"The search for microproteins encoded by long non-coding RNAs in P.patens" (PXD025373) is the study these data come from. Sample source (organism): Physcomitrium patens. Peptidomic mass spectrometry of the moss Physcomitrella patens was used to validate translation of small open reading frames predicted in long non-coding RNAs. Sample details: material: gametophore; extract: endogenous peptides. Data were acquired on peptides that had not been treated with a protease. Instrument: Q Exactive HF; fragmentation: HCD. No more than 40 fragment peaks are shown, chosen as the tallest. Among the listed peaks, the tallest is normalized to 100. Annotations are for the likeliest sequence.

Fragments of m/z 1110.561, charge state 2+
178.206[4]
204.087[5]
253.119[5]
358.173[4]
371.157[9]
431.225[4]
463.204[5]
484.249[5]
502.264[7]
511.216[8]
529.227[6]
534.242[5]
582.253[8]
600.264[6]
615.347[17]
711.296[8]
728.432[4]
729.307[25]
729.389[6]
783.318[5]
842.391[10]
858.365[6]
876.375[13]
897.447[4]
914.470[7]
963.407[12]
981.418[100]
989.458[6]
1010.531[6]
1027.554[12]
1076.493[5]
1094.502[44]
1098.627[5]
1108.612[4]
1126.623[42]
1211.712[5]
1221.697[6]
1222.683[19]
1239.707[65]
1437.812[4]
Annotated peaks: 253.119: y2 | 371.157: int. PTGD | 431.225: b4 | 484.249: b5-H2O | 502.264: b5 | 529.227: int. PTGDGT | 615.347: b6 | 729.389: b7 | 783.318: y8 | 897.447: b9-NH3 | 914.470: b9 | 963.407: y10-H2O | 981.418: y10 | 1010.531: b10-NH3 | 1027.554: b10 | 1076.493: y11-H2O | 1094.502: y11 | 1098.627: a11 | 1108.612: b11-H2O | 1126.623: b11 | 1211.712: a12 | 1221.697: b12-H2O | 1222.683: b12-NH3 | 1239.707: b12 | 1437.812: b14
Candidates:
1) STNKAINGQLVLPTGDGTAEFS, probability 0.90
Mods: none; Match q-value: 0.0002; Source protein: NADH:flavin oxidoreductase/NADH oxidase N-terminal domain-containing protein (LOC112280418, A9RBD6); Protein's organism: Physcomitrium patens